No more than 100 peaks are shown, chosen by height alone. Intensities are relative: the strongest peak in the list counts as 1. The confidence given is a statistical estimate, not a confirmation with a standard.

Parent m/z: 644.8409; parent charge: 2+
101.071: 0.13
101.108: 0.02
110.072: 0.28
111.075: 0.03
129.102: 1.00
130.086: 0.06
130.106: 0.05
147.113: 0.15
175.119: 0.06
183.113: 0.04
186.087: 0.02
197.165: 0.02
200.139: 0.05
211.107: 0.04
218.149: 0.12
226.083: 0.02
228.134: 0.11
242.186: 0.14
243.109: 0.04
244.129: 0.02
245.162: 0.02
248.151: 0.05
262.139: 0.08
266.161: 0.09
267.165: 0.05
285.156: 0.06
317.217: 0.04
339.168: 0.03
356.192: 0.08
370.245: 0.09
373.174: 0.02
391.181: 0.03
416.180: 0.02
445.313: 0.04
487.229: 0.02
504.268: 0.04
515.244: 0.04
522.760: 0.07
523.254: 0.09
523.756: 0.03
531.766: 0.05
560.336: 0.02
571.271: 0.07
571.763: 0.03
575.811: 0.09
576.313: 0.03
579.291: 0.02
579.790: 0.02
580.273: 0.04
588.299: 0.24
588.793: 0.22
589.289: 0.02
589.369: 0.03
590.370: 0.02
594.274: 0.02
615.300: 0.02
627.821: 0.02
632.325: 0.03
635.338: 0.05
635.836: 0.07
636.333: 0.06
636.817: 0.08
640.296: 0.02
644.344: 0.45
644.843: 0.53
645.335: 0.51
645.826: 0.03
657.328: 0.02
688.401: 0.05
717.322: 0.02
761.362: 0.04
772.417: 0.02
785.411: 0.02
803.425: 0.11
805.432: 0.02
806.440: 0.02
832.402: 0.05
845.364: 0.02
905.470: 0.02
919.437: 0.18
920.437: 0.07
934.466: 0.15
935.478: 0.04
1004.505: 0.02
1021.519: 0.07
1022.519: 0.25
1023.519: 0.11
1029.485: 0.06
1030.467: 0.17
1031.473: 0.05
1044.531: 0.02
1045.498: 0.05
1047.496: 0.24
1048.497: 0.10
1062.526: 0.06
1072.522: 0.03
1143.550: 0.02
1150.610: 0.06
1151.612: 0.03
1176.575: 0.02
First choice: IKQSAEQLEDK
P(correct): 0.99
Runners-up: nothing close
Calculated mass: 1287.6670 Da | Mass error: +0.2 ppm | Matched intensity: 46% | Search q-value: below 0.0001 | Protein match: Phosphoacetylglucosamine mutase (PGM3, O95394) | Location: 387-397 | Protein's organism: Homo sapiens | Precursor neutral mass: 1287.667 Da
Peak assignments:
| m/z | ion |
|---|---|
| 129.102 | y1-H2O |
| 644.843 | precursor(2+) |
| 1047.496 | y9 |
| 588.299 | y10(2+) |
| 919.437 | y8 |
| 1030.467 | y9-NH3 |
| 147.113 | y1 |
| 242.186 | b2 |
| 101.071 | imm Q |
| 1048.497 | y9 iso1 |
| 370.245 | b3 |
| 262.139 | y2 |
| 920.437 | y8 iso1 |
| 635.836 | precursor-H2O(2+) |
| 130.086 | y1-NH3 |
| 636.333 | precursor-H2O(2+) iso1 |
| 1029.485 | y9-H2O |
| 1031.473 | y9-NH3 iso1 |
| 832.402 | y7 |
| 130.106 | y1-H2O iso1 |
| 515.244 | y9-H2O(2+) |
| 761.362 | y6 |
| 504.268 | y4 |
| 391.181 | y3 |
| 632.325 | y5 |
| 244.129 | y2-H2O |
| 579.291 | y10-H2O(2+) |
| 785.411 | b7 |
| 373.174 | y3-H2O |
| 416.180 | int(QSAE) |
| 101.108 | imm K |
| 579.790 | y10-H2O(2+) iso1 |
| 615.300 | y5-NH3 |
Likely also present: LNQMDQDKVAK (2+, m/z 645.33): y2 218.149, b2 228.134, y3 317.217, b3 356.192, y4 445.313, b4 487.229, y5 560.336, y6 688.401, y7 803.425, y8 934.466, y9 1062.526, b10 1143.550

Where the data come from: Species listed for the study: Homo sapiens and Mus musculus. Peptides were generated by digestion with trypsin. Acquisition instrument: Q Exactive.